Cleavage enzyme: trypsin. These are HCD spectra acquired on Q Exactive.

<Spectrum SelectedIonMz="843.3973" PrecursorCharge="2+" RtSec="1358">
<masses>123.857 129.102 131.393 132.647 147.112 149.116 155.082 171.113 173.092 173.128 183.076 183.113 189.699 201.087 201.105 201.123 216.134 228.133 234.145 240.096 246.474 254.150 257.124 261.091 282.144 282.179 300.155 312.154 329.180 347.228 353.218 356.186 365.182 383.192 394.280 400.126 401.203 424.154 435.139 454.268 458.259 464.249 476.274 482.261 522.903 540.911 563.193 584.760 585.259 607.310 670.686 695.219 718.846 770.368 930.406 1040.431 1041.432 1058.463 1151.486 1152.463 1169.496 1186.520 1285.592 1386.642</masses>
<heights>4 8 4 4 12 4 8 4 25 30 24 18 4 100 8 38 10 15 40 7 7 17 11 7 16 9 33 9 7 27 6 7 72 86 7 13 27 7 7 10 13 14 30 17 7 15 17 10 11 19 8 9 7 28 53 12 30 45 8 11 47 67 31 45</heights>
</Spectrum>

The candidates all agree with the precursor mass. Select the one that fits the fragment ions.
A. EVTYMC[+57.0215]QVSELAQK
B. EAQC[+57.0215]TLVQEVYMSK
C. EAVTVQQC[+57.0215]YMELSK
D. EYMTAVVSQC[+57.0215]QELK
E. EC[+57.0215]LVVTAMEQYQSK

C, namely EAVTVQQC[+57.0215]YMELSK.

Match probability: 99%
Peak labels: 129.102 = y1-18 | 147.112 = y1 | 171.113 = internal AV | 173.092 = a2 | 173.128 = internal VT-28 | 183.076 = b2-18 | 183.113 = internal VT-18 | 201.087 = b2 | 201.123 = internal VT | 216.134 = y2-18 | 228.133 = internal VQ | 234.145 = y2 | 257.124 = internal QQ | 261.091 = internal ME | 282.144 = b3-18 | 300.155 = b3 | 329.180 = internal TVQ | 347.228 = y3 | 383.192 = b4-18 | 401.203 = b4 | 424.154 = internal YME | 458.259 = y4-18 | 476.274 = y4 | 482.261 = b5-18 | 584.760 = y9-18^2+ | 585.259 = y9-18^2+ M+1 | 607.310 = y5 | 770.368 = y6 | 930.406 = y7 | 1041.432 = y8-17 | 1058.463 = y8 | 1169.496 = y9-17 | 1186.520 = y9 | 1285.592 = y10 | 1386.642 = y11